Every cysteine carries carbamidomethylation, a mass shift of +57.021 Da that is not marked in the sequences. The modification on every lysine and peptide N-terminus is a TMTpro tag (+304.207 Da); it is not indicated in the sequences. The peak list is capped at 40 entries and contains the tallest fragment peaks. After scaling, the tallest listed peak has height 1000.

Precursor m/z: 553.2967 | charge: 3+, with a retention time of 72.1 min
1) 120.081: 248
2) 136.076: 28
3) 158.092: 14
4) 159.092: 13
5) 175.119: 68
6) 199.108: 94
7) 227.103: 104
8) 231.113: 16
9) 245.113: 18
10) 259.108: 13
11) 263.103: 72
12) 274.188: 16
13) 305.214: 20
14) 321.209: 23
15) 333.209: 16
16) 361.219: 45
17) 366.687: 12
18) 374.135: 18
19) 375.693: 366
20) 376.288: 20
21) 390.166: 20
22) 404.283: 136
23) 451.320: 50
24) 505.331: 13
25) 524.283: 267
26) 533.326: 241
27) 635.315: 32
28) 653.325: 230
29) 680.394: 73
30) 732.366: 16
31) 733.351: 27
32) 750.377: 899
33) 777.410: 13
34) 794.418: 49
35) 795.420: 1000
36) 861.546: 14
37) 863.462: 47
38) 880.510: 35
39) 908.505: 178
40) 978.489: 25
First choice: VEFDLPEYSVR, firm, 99%
Modified residues: only the fixed ones
Chemical formula: C70[13C]7H117N15[15N]2O23
Monoisotopic mass: 1656.8684 Da
Intensity explained: 95%
Bond coverage: 10 of 10
Protein match: Sorting nexin-30 (Snx30, Q8CE50)
Residues: 120-130
Taxon: Mus musculus
Observed mass: 1656.868 Da
Explained peaks:
1) 120.081: 248 = F immonium
2) 136.076: 28 = Y immonium
3) 158.092: 14 = y1-NH3
4) 159.092: 13 = ?
5) 175.119: 68 = y1
6) 199.108: 94 = internal-PE-CO
7) 227.103: 104 = internal-PE
8) 231.113: 16 = ?
9) 245.113: 18 = ?
10) 259.108: 13 = ?
11) 263.103: 72 = internal-FD
12) 274.188: 16 = y2
13) 305.214: 20 = intact tag
14) 321.209: 23 = ?
15) 333.209: 16 = ?
16) 361.219: 45 = y3
17) 366.687: 12 = y6-H2O++
18) 374.135: 18 = ?
19) 375.693: 366 = y6++
20) 376.288: 20 = a1
21) 390.166: 20 = internal-PEY
22) 404.283: 136 = b1
23) 451.320: 50 = ?
24) 505.331: 13 = a2
25) 524.283: 267 = y4
26) 533.326: 241 = b2
27) 635.315: 32 = y5-H2O
28) 653.325: 230 = y5
29) 680.394: 73 = b3
30) 732.366: 16 = y6-H2O
31) 733.351: 27 = y6-NH3
32) 750.377: 899 = y6
33) 777.410: 13 = b4-H2O
34) 794.418: 49 = ?
35) 795.420: 1000 = b4
36) 861.546: 14 = ?
37) 863.462: 47 = y7
38) 880.510: 35 = a5
39) 908.505: 178 = b5
40) 978.489: 25 = y8

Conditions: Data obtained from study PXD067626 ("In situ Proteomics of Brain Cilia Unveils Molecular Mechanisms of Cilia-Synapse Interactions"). organism=Mus musculus. Conditions of this sample: extract: streptavidin-enriched biotinylated proteins; fraction: fraction 4. Enzyme used for proteolysis: trypsin. Precursors were fragmented using HCD.